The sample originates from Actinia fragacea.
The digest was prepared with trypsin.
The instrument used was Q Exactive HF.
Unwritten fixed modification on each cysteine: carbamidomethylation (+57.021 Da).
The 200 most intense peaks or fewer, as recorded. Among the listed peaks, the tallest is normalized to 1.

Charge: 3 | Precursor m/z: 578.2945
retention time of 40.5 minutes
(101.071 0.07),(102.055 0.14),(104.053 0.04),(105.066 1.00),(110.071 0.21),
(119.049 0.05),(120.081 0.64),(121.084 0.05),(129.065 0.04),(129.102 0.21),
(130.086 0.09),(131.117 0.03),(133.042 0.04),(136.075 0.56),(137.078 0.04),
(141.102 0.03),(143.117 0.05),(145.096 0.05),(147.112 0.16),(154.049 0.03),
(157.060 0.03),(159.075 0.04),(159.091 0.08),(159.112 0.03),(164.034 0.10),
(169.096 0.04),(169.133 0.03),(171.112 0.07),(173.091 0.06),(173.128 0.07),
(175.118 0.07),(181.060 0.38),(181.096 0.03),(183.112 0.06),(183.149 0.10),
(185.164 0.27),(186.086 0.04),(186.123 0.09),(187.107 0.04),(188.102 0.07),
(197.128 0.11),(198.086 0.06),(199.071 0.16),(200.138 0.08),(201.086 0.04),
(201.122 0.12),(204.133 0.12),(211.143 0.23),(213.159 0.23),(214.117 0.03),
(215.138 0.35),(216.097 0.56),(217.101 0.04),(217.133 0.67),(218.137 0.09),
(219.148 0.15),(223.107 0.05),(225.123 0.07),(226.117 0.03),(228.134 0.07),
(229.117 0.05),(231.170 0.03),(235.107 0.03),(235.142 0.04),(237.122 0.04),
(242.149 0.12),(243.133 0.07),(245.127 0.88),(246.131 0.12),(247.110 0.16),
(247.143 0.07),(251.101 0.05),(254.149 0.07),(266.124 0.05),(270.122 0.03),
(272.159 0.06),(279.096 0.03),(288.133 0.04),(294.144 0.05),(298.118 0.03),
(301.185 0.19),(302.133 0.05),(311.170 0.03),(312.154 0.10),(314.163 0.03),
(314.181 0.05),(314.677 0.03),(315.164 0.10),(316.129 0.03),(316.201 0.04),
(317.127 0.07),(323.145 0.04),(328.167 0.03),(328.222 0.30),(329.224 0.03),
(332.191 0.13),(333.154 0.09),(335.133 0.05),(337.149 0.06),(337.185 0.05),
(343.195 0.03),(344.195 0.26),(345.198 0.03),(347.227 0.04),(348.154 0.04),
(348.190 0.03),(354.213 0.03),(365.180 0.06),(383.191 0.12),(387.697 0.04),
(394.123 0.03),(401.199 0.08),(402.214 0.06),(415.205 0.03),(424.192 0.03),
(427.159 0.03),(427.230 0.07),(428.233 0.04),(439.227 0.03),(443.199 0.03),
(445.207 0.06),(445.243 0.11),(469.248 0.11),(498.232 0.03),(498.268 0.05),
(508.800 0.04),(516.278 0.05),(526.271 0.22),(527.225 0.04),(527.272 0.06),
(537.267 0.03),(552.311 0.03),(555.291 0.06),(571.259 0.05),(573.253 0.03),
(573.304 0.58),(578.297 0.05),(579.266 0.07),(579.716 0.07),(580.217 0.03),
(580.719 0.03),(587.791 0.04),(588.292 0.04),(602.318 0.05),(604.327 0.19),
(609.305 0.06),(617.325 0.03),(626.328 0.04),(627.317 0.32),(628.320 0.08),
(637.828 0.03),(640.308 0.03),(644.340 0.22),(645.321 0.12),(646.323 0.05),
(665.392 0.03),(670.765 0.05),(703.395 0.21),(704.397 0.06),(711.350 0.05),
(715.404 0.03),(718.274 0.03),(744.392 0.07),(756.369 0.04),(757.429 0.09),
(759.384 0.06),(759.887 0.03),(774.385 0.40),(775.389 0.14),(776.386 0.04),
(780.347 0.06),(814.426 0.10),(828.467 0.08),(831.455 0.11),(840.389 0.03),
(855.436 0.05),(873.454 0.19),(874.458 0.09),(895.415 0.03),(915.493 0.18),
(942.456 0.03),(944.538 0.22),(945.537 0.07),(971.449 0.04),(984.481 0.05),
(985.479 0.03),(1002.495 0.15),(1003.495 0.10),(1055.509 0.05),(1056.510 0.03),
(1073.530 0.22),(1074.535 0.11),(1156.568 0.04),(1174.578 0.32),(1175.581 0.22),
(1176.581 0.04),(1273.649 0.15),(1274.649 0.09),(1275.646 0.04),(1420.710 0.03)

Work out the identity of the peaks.
147.11  y1 +K
204.13  y2 +G
332.19  y3 +Q
469.25  y4 +H
526.27  y5 +G
627.32  y6 +T
314.16  y6++
774.39  y7 +F
387.70  y7++
873.45  y8 +V
1002.50  y9 +E
1073.53  y10 +A
537.27  y10++
1174.58  y11 +T
587.79  y11++
1273.65  y12 +V
1420.71  y13 +F
759.38  y14++ +P
216.10  b2 +SQ
129.10  y1-H2O
130.09  y1-NH3
186.12  y2-H2O
187.11  y2-NH3
314.18  y3-H2O
315.16  y3-NH3
609.31  y6-H2O
756.37  y7-H2O
855.44  y8-H2O
984.48  y9-H2O
1156.57  y11-H2O
198.09  b2-H2O
199.07  b2-NH3
942.46  b9-NH3
188.10  a2
254.15  internal-VTA-H2O
272.16  internal-VTA
302.13  internal-TAE
323.15  internal-GHQ
344.20  internal-PFV
348.19  internal-FVT
401.20  internal-VTAE
424.19  internal-TGHQ
443.20  internal-FTGH
445.24  internal-PFVT
516.28  internal-PFVTA
645.32  internal-PFVTAE
101.07  Q immonium
102.06  E immonium
110.07  H immonium
120.08  F immonium
121.08  F immonium M+1
217.10  b2 M+1
345.20  internal-PFV M+1
527.27  y5 M+1
588.29  y11++ M+1
628.32  y6 M+1
646.32  internal-PFVTAE M+1
759.89  y14++ M+1
775.39  y7 M+1
776.39  y7 M+2
874.46  y8 M+1
985.48  y9-H2O M+1
1003.50  y9 M+1
1074.54  y10 M+1
1175.58  y11 M+1
1176.58  y11 M+2
1274.65  y12 M+1
1275.65  y12 M+2

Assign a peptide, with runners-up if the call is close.
SQPFVTAEVFTGHQGK [very strong]

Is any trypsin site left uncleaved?
Missed sites: 0.

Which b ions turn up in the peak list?
b2.

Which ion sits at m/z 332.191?
m/z 332.191 is y3: the last 3 residues (QGK), charge 1+.